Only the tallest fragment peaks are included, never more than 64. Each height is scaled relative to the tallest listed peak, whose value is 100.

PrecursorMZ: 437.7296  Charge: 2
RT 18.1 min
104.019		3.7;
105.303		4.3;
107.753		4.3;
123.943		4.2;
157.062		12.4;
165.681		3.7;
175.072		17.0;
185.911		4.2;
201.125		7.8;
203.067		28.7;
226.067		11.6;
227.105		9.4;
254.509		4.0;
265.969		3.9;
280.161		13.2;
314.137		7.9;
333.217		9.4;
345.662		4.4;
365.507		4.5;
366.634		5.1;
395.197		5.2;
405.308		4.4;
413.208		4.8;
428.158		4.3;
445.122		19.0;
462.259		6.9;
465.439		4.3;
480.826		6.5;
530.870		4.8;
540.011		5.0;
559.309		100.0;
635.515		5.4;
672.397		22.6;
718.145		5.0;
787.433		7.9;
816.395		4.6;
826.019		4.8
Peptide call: SDLPESVK
How sure: confident
Modified residues: none; Chemical formula: C37H63N9O15; Error: +0.3 ppm; Explained intensity: 62%
Annotation:
| m/z | ion |
|---|---|
| 333.22 | y3 |
| 462.26 | y4 |
| 559.31 | y5 |
| 280.16 | y5++ |
| 672.40 | y6 |
| 787.43 | y7 |
| 203.07 | b2 |
| 413.21 | b4 |
| 395.20 | b4-H2O |
| 175.07 | a2 |
| 227.11 | int(PE) |
| 314.14 | int(PES) |

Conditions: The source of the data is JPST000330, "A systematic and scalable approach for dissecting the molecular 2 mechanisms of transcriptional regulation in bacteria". The origin of the sample is Escherichia coli. The study combines massively parallel reporter assays, DNA affinity chromatography with SILAC mass spectrometry, and information-theoretic modelling to dissect bacterial promoters in Escherichia coli. Promoter DNA regions, such as those of dgoR and purT, are used as baits to identify the transcription factors that bind them, with scrambled DNA as a control. Peptides were produced with trypsin as the protease. The peptide ions were fragmented by HCD; the mass spectrometer was LTQ Orbitrap Elite.